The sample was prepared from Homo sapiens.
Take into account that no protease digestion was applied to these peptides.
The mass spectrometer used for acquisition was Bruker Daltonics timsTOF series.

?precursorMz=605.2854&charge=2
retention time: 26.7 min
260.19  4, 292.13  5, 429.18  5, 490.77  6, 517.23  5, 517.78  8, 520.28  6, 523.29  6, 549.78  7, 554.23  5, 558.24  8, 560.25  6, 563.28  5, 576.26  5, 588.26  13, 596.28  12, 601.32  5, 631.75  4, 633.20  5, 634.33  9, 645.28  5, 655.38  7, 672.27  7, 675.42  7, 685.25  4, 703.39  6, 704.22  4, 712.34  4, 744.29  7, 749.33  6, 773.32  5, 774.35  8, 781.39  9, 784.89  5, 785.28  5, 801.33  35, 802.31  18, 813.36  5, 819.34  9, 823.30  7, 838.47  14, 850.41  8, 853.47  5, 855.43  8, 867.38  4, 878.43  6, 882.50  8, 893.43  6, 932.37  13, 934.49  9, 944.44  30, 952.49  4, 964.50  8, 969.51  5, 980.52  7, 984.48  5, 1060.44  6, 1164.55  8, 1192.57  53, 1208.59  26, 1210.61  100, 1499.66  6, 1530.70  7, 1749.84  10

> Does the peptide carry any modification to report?
No.

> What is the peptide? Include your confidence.
* QHYFNEMKL, probability 99%

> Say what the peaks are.
801.33 (b6-H2O), 944.44 (y7), 802.31 (b6-NH3), 932.37 (b7-H2O), 596.28 (prec-H2O 2+), 781.39 (y6), 634.33 (y5), 819.34 (b6), 558.24 (b4-H2O), 672.27 (b5-H2O), 520.28 (y4), 1060.44 (b8-H2O), 429.18 (b3), 576.26 (b4), 554.23 (internal YFNE), 260.19 (y2)

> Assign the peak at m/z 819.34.
Ion b6 is the peak at m/z 819.34: the first 6 residues (QHYFNE), charge 1+.